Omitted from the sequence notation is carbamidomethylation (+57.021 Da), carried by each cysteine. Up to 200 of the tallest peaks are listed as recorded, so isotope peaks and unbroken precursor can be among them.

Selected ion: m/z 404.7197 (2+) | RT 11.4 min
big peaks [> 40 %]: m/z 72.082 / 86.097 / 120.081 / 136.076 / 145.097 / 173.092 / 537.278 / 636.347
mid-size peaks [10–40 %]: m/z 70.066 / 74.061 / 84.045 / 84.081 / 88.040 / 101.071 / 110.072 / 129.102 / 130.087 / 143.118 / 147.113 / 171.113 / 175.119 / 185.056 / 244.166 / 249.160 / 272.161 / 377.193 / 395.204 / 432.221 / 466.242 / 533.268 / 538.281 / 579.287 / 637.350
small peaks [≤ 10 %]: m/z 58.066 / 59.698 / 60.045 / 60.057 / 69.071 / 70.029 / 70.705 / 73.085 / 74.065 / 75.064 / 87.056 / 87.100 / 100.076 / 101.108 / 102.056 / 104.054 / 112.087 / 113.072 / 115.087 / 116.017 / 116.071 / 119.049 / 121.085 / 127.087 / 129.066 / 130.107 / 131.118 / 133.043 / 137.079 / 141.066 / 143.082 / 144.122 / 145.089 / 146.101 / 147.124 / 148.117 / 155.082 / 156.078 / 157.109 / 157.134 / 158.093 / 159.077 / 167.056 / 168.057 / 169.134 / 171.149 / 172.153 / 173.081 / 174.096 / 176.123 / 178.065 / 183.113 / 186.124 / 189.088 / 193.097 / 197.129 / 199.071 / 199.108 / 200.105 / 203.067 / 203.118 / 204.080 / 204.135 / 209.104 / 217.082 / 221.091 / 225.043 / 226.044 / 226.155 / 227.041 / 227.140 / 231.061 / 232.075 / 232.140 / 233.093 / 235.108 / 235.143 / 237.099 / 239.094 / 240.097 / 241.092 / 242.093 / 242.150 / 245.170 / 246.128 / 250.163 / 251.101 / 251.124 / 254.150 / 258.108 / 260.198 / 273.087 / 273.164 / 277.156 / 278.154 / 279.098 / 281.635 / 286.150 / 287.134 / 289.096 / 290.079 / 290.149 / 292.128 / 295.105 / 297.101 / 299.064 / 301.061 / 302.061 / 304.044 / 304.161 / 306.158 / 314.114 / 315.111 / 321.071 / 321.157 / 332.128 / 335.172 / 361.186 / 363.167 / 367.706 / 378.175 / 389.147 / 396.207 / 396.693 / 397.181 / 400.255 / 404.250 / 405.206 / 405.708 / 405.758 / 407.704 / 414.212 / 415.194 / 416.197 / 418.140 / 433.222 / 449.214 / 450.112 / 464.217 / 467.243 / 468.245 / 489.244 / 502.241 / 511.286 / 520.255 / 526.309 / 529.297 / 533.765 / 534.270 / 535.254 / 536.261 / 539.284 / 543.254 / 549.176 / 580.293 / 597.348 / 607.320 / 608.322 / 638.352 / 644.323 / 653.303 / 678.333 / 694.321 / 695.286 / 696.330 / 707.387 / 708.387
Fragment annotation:
- immonium V, 72.082
- immonium V iso1, 73.085
- a1, 74.061
- a1 iso1, 75.064
- internal AG-CO, 101.071
- immonium R-NH3, 112.087
- internal AA-CO, 115.087
- internal AG, 129.066
- immonium Y, 136.076
- immonium Y iso1, 137.079
- internal AA, 143.082
- internal AV-CO, 143.118
- internal AV-CO iso1, 144.122
- a2, 145.097
- a2 iso1, 146.101
- b2-H2O, 155.082
- y1-H2O, 157.109
- y1-NH3, 158.093
- internal AV, 171.113
- b2, 173.092
- b2 iso1, 174.096
- y1, 175.119
- y1 iso1, 176.123
- internal GY-CO, 193.097
- internal AAG, 200.105
- internal GY, 221.091
- internal AVA, 242.150
- a3, 244.166
- a3 iso1, 245.170
- b3-H2O, 254.150
- b3, 272.161
- b3 iso1, 273.164
- internal AGY, 292.128
- y2-NH3, 321.157
- internal AAGY, 363.167
- y3-H2O, 377.193
- y3-NH3, 378.175
- y3, 395.204
- y3 iso1, 396.207
- y4-NH3, 449.214
- y4, 466.242
- y4 iso1, 467.243
- y4 iso2, 468.245
- y5-NH3, 520.255
- y5, 537.278
- y5 iso1, 538.281
- y5 iso2, 539.284
- y6, 636.347
- y6 iso1, 637.350
- y6 iso2, 638.352
- y7, 707.387
- y7 iso1, 708.387
Call: TAVAAGYR
Est. probability: 99%
Modified residues: none; Theoretical neutral mass: 807.4239 Da; Error: +1.2 ppm; Intensity explained: 51%; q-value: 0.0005; Order taken from the database: G6-Y7

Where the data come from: The peptides result from digestion with trypsin. Ion dissociation was performed by HCD.